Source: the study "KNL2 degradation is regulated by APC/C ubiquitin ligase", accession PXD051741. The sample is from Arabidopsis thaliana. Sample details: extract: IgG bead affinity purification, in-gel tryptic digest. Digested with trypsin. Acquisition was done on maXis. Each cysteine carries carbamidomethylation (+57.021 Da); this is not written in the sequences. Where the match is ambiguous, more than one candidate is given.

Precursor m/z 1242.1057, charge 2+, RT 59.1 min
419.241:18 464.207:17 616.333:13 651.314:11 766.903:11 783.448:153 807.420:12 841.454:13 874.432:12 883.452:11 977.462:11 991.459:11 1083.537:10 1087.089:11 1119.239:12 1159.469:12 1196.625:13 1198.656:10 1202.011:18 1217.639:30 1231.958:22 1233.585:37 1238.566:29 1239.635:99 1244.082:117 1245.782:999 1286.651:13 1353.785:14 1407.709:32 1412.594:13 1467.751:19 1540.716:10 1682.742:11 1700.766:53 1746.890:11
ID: DSGPEVAEQSGDISQTVPGPLFPR [60%]
Peak identities: 419.241 y3; 783.448 y7; 1198.656 y11; 1700.766 b17; 1682.742 b17-H2O; 1233.585 prec-NH3++